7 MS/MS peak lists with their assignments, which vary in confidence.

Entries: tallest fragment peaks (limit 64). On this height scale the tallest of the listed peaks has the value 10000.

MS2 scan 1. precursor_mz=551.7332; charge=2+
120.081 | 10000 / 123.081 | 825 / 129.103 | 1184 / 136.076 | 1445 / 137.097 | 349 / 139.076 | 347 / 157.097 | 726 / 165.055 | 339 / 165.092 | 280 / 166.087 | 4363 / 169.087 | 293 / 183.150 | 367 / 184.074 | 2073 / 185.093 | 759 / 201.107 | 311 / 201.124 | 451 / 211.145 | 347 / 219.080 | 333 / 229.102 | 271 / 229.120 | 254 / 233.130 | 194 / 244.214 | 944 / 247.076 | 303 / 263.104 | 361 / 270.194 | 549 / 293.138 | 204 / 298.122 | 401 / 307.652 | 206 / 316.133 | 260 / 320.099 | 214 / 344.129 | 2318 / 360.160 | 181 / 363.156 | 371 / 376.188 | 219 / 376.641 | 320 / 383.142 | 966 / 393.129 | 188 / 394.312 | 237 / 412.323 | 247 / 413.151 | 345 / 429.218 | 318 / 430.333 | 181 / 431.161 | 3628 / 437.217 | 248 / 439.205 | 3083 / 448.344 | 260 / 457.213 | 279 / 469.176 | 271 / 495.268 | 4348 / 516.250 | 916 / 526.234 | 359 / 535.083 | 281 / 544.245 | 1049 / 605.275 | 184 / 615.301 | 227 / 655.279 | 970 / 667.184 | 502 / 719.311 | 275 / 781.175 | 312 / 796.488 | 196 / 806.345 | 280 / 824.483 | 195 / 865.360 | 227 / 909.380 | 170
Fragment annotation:
y1	166.087
b2	185.093
b3	316.133
b4	431.161
b5	544.245
b7	806.345
b3-H2O	298.122
b4-H2O	413.151
b5-H2O	526.234
a2	157.097
a5	516.250
PM-CO internal	201.107
DI-CO internal	201.124
MD-CO internal	219.080
PM internal	229.102
DI internal	229.120
MD internal	247.076
FD internal	263.104
PMD internal	344.129
MDI internal	360.160
DIF internal	376.188
PMDI internal	457.213
PMDIFD internal	719.311
F immonium	120.081
Proposed peptide: SPMDIFDMF
Probability correct: 99%

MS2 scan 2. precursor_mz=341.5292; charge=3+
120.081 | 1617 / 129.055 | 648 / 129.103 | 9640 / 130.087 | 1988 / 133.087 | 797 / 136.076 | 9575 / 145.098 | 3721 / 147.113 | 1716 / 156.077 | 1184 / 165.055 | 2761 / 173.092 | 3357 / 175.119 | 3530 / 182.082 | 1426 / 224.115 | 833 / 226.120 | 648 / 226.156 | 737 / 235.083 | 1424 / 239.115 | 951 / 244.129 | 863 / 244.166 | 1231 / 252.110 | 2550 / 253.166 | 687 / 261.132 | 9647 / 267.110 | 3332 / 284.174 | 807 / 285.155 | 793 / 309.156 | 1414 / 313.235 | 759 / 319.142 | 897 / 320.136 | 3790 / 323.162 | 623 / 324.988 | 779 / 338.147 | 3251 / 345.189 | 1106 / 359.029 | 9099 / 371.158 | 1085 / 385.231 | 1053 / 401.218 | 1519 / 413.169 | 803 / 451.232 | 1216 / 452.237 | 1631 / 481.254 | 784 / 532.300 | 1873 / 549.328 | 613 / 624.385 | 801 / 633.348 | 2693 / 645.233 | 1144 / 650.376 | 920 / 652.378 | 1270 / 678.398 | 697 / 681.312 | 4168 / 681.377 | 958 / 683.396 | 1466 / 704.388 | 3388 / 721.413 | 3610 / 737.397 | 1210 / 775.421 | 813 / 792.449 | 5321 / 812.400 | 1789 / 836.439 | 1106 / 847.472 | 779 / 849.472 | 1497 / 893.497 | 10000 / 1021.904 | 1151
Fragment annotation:
y1	147.113
y2	284.174
y6	678.398
b3	345.189
y1-H2O	129.103
y1-NH3	130.087
b7-H2O	721.413
Proposed peptide: STRPPSIHK
Probability correct: 90%

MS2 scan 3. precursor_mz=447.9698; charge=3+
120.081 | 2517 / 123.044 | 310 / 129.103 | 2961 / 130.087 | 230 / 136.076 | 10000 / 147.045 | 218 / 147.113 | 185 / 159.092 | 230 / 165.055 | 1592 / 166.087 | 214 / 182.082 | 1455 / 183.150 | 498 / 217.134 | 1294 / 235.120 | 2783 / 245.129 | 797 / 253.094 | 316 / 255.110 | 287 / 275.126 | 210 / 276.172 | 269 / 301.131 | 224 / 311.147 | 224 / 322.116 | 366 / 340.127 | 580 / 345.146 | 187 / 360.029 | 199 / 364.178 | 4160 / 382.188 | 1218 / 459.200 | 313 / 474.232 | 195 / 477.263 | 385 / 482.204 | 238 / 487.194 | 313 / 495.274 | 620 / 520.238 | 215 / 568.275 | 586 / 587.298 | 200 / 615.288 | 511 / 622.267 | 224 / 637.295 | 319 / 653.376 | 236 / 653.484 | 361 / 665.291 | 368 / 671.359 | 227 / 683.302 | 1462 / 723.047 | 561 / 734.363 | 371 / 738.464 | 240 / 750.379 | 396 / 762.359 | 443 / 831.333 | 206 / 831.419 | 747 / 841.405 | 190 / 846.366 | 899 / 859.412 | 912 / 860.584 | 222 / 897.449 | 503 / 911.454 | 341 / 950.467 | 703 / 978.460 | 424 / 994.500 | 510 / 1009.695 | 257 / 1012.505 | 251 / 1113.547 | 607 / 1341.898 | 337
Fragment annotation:
y1	147.113
b9	1009.695
y1-H2O	129.103
y1-NH3	130.087
p	1341.898
Proposed peptide: RIKLGLKSLVSK
Probability correct: 45%
Competing matches: RIKLGIKSLVSK (15%)

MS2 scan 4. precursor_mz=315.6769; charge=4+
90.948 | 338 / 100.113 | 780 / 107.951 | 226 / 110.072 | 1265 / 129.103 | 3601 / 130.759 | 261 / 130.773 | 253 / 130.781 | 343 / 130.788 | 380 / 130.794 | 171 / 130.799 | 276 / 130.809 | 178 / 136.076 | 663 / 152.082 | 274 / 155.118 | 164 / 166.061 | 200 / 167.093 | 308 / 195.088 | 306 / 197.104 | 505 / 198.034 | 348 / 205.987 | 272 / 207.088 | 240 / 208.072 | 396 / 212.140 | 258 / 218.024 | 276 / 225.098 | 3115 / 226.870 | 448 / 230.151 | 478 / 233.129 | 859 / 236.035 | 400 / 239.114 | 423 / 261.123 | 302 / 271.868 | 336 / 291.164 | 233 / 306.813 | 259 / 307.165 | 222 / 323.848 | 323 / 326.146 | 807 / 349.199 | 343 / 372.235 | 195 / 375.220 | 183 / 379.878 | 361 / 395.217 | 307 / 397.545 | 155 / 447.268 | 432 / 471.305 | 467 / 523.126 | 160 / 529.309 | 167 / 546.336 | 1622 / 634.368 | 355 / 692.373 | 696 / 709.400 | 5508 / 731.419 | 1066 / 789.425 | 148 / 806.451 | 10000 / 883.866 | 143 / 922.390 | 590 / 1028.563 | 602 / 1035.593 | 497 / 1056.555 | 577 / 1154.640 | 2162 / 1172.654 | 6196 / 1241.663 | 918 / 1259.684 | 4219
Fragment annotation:
y3	291.164
y4	447.268
y5	546.336
y6	709.400
y7	806.451
y9	1035.593
y10	1172.654
b2	225.098
b3	326.146
b8+++	323.848
b9	1056.555
y5-NH3	529.309
y6-NH3	692.373
y7-NH3	789.425
y7-NH3++	395.217
y10-H2O	1154.640
b2-H2O	207.088
a2	197.104
a9	1028.563
p	1259.684
TK-H2O internal	212.140
TK internal	230.151
PY-CO internal	233.129
HT internal	239.114
PY internal	261.123
RSK internal	372.235
VRSK internal	471.305
PYVRSK internal	731.419
H immonium	110.072
Y immonium	136.076
Proposed peptide: SHTKPYVRSKG
Probability correct: 99%

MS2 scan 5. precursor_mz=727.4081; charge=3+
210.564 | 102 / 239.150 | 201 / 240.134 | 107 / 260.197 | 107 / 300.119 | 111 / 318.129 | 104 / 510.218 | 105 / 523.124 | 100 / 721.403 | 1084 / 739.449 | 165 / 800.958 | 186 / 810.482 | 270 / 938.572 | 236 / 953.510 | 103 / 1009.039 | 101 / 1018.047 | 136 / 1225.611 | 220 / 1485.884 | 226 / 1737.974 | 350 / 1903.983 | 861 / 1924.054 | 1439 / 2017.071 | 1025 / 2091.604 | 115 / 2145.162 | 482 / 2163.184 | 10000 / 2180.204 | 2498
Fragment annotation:
y2	260.197
y7	739.449
y8	810.482
y9	938.572
y13	1485.884
y14++	800.958
y15	1737.974
y16	1924.054
b2-H2O	239.150
b2-NH3	240.134
b9-NH3	1225.611
b16-NH3	1903.983
b17-NH3	2017.071
b17-NH3++	1009.039
p-H2O+++	721.403
p	2180.204
Proposed peptide: QKWHDKQYKKAHLGTALK
Probability correct: 90%

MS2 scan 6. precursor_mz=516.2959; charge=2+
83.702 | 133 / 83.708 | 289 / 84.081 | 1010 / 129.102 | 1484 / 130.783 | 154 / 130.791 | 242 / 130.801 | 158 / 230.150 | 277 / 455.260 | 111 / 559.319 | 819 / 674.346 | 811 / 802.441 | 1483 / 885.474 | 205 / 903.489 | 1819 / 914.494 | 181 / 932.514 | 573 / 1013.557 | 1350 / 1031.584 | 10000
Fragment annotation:
y5	559.319
y6	674.346
y7	802.441
y8	903.489
b2	230.150
y8-H2O	885.474
b4-H2O	455.260
p	1031.584
K-NH3 immonium	84.081
Proposed peptide: KTKDGVREV
Probability correct: 99%

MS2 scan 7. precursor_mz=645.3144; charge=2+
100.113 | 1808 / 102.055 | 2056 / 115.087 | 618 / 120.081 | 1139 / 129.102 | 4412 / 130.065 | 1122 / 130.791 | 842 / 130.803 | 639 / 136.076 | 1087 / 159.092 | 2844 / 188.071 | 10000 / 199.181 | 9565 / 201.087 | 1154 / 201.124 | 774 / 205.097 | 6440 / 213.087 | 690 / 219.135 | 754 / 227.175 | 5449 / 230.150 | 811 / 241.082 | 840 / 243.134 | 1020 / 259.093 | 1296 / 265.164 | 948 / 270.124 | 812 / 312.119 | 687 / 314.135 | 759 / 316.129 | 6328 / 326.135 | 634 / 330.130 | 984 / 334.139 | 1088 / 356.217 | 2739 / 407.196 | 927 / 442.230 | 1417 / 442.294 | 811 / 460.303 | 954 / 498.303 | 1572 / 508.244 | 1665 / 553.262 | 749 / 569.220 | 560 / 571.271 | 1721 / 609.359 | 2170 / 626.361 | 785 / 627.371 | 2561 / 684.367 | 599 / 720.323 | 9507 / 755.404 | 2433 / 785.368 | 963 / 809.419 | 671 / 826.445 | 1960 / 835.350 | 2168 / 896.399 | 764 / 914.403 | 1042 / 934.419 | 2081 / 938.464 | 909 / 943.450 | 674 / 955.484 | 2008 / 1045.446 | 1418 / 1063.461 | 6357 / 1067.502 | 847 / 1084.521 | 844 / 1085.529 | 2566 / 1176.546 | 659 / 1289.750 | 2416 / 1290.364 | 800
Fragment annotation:
y3	407.196
y4	508.244
y6	720.323
y7	835.350
y8	934.419
y9	1063.461
y10	1176.546
b2	227.175
b3	356.217
y9-H2O	1045.446
a2	199.181
PDT internal	314.135
PDTK internal	442.230
PDTKE internal	571.271
E immonium	102.055
Proposed peptide: IIEVDPDTKEM
Probability correct: 90%
Probably mixed in: AAKNLQEAEEW (2+, m/z 644.81): y1 205.097, y2 334.139, b5 498.303, b6 626.361, b7 755.404, b8 826.445, b9 955.484, b10 1084.521

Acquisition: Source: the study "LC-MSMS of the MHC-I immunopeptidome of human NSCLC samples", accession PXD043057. The sample originates from Homo sapiens. The peptides under study were measured in the absence of a protease digestion step. Data acquired on orbitrap.